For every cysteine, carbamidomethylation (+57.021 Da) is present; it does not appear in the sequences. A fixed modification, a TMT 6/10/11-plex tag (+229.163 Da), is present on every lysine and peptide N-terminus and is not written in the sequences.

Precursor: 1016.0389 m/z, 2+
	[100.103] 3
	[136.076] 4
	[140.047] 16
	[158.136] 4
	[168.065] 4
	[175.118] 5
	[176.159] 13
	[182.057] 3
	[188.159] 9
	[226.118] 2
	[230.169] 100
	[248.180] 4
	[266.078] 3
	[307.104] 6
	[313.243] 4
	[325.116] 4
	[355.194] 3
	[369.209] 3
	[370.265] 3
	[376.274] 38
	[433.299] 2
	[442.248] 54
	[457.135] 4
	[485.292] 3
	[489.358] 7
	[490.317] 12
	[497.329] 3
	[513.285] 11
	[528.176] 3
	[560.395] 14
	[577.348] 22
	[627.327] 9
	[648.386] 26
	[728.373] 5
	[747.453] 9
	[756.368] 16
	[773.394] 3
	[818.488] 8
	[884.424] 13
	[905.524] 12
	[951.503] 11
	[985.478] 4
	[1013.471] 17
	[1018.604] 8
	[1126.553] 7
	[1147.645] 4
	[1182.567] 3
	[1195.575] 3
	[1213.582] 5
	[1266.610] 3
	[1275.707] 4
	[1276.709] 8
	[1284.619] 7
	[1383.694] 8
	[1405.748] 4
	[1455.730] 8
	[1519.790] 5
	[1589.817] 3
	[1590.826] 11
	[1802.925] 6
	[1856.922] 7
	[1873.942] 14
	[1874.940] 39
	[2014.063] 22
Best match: PDANEQELSAVASNK, probability 0.99
Elemental formula: C80[13C]8H145N21[15N]2O31
Monoisotopic mass: 2030.0686 Da
Error: -2.6 ppm
Share of listed intensity explained: 61%
Backbone bonds with an ion: 13 of 14
Measured neutral mass: 2030.063 Da
Specificity: one end was not made by the enzyme
Order not fixed by the main ion series: P1-D2
Ion assignments: 230.169 -> tag ion, 442.248 -> b2, 376.274 -> y1, 648.386 -> y4, 577.348 -> y3, 1013.471 -> b7, 756.368 -> b5, 884.424 -> b6, 905.524 -> y7, 490.317 -> y2, 513.285 -> b3, 747.453 -> y5, 627.327 -> b4, 1018.604 -> y8, 1383.694 -> b11, 818.488 -> y6, 1284.619 -> b10, 1126.553 -> b8, 728.373 -> a5, 1213.582 -> b9, 985.478 -> a7, 1147.645 -> y9, 1275.707 -> y10, 1266.610 -> b10-H2O, 1195.575 -> b9-H2O, 1589.817 -> y13, 485.292 -> a3

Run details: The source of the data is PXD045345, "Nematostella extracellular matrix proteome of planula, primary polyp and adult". The sample under study is from Nematostella vectensis. The sample: material: decellularized mesoglea (extracellular matrix). Proteins were proteolysed with trypsin. The experiment used Q Exactive as its mass spectrometer.